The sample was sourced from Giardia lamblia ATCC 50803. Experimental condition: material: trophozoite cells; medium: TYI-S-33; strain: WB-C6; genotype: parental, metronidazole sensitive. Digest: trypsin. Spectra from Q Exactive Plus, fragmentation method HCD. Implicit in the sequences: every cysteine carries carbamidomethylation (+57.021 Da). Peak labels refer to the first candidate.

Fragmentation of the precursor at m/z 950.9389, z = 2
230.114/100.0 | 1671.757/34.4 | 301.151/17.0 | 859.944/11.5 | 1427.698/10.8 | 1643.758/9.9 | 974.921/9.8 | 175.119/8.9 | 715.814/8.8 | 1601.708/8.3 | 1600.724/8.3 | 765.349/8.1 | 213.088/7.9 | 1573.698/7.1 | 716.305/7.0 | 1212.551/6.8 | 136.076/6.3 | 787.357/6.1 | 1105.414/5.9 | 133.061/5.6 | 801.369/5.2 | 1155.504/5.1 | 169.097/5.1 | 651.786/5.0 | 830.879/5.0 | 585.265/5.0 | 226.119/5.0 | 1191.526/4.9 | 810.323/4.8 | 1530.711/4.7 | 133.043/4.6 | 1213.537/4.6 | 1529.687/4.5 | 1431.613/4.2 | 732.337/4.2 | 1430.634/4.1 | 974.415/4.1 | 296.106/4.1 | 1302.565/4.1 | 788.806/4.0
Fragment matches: 133.061 = y1 +N | 230.114 = y2 +P | 301.151 = y3 +A | 585.265 = b5 | 1155.504 = b10 | 1302.565 = b11 +F | 651.786 = b11²⁺ | 1430.634 = b12 +Q | 715.814 = b12²⁺ | 1529.687 = b13 +V | 765.349 = b13²⁺ | 1600.724 = b14 +A | 1671.757 = b15 +A | 213.088 = y2-NH3 | 169.097 = internal AP
Leading candidate: EDPSRPESQEFQVAAPN (confidence 99%)
Chemical formula: C80H121N23O31
Monoisotopic mass: 1899.8599 Da
Error: +1.8 ppm
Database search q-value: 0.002
Protein match: Uncharacterized protein (GL50803_0092760, A8B5U0)
Location: 283-299
Species: Giardia intestinalis
Stretches of unproven order: E1-R5, P6-E10